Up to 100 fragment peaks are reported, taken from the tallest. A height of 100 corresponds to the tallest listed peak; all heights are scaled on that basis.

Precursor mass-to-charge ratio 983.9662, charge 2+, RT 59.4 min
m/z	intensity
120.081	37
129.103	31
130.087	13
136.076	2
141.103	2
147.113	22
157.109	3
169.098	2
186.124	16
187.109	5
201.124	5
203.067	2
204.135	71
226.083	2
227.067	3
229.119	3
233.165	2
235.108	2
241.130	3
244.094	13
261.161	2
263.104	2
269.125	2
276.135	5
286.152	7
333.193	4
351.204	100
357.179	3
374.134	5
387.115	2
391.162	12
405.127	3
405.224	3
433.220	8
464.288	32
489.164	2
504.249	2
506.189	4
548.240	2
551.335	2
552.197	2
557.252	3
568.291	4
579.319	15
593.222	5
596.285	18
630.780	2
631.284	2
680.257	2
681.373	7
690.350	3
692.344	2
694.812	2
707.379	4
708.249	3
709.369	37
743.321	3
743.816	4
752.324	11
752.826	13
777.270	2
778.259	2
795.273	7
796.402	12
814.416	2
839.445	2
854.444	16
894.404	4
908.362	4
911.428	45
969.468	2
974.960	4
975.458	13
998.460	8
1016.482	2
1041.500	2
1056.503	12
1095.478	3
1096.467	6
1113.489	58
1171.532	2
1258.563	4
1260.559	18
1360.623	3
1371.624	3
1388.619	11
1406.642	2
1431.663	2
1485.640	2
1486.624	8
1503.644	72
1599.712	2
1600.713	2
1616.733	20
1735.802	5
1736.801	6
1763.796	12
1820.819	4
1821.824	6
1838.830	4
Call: REFYLSDSDFQDIFGK (very high, 99%)
Monoisotopic mass: 1965.9109 Da; Error: +3.6 ppm; Bonds covered: 14 of 15; Observed mass: 1965.918 Da
Annotated peaks: 120.081 = Imm-F, 129.103 = y1-H2O, 130.087 = y1-NH3, 136.076 = Imm-Y, 147.113 = y1, 186.124 = y2-H2O, 187.109 = y2-NH3, 201.124 = LS internal, 203.067 = SD internal, 204.135 = y2, 229.119 = DI internal, 233.165 = IF-CO internal, 235.108 = DF-CO internal, 244.094 = QD internal, 261.161 = IF internal, 263.104 = DF internal, 269.125 = b2-NH3, 276.135 = FQ internal, 286.152 = b2, 333.193 = y3-H2O, 351.204 = y3, 357.179 = QDI internal, 391.162 = DFQ internal, 405.127 = SDSD internal, 405.224 = a3, 433.220 = b3, 464.288 = y4, 504.249 = FQDI internal, 506.189 = DFQD internal, 548.240 = b9-H2O(2+), 557.252 = b9(2+), 568.291 = a4, 579.319 = y5, 596.285 = b4, 630.780 = b10(2+), 631.284 = b10(2+)+i, 681.373 = a5, 690.350 = y6-NH3, 692.344 = b5-NH3, 694.812 = b11(2+), 707.379 = y6, 709.369 = b5, 743.321 = b12-H2O(2+), 743.816 = b12-NH3(2+), 752.324 = b12(2+), 752.826 = b12(2+)+i, 796.402 = b6, 854.444 = y7, 894.404 = b7-NH3, 911.428 = b7, 969.468 = y8, 974.960 = parent-H2O(2+), 975.458 = parent-NH3(2+), 998.460 = b8, 1056.503 = y9, 1095.478 = b9-H2O, 1096.467 = b9-NH3, 1113.489 = b9, 1171.532 = y10, 1258.563 = y11, 1260.559 = b10, 1360.623 = a11, 1388.619 = b11, 1485.640 = b12-H2O, 1486.624 = b12-NH3, 1503.644 = b12, 1599.712 = b13-NH3, 1600.713 = b13-NH3+i, 1616.733 = b13, 1735.802 = a14, 1736.801 = a14+i, 1763.796 = b14, 1820.819 = b15, 1821.824 = b15+i

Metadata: The analysed material came from Homo sapiens. The digesting enzyme was trypsin. Fragmentation = HCD.